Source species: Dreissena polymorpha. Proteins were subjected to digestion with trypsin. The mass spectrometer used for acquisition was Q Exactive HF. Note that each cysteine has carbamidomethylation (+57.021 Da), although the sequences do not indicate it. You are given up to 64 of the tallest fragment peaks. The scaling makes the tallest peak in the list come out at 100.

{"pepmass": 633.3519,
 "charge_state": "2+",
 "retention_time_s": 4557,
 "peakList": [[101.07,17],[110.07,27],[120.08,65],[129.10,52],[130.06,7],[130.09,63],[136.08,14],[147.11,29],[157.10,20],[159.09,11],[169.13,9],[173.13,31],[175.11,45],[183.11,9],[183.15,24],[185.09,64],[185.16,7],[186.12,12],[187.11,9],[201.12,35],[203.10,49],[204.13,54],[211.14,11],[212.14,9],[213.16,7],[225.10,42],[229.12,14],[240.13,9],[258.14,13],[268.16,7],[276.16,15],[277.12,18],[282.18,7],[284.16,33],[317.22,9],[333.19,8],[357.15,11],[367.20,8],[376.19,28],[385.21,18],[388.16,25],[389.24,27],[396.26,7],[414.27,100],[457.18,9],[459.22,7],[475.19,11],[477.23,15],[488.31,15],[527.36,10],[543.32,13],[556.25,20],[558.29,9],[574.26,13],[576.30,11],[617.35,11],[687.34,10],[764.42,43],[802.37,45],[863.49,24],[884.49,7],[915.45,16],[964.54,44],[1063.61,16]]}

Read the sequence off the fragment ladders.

The precursor appears at m/z 633.3519 with charge 2+; its neutral mass is 1264.689 Da.

Start at 19.018 (water plus a proton) and follow the y series from the C-terminus:
y1 147.11: +128.09 = K
y2 276.16: +129.05 = E
y3 389.24: +113.08 = L/I
y4 488.31: +99.07 = V
y5 617.35: +129.04 = E
y6 764.42: +147.07 = F
y7 863.49: +99.07 = V
y8 964.54: +101.05 = T
y9 1063.61: +99.07 = V
Going from the last y ion to the whole peptide (MH+): 202.09 = a gap that may be A + M, or T + T (this step gives no order)

What the steps support is [202.09]VTVFEVLEK; they leave the rest open. Leu and Ile weigh the same, so both are written L.

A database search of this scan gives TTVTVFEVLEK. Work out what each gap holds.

TT accounts for the 202.09 gap (calc. 202.095).
Calculated mass 1264.691 Da; observed 1264.689 Da.

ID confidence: 99%
Identified fragments: 120.08 is imm. F; 129.10 is y1-H2O; 130.09 is y1-NH3; 147.11 is y1; 173.13 is TV-CO internal; 175.11 is a2; 183.11 is TV-H2O internal; 185.09 is b2-H2O; 185.16 is VL-CO internal; 201.12 is TV internal; 203.10 is b2; 213.16 is VL internal; 229.12 is EV internal; 258.14 is y2-H2O; 276.16 is y2; 277.12 is FE internal; 284.16 is b3-H2O; 376.19 is VFE internal; 385.21 is b4-H2O; 389.24 is y3; 477.23 is TVFE internal; 488.31 is y4; 617.35 is y5; 764.42 is y6; 863.49 is y7; 964.54 is y8; 1063.61 is y9
Another precursor seems to contribute: SHYSVLDLVNNQIPIGK (3+, m/z 633.01): 204.13 is y2; 225.10 is b2; 317.22 is y3; 388.16 is b3; 414.27 is y4; 475.19 is b4; 527.36 is y5; 574.26 is b5; 687.34 is b6; 802.37 is b7; 915.45 is b8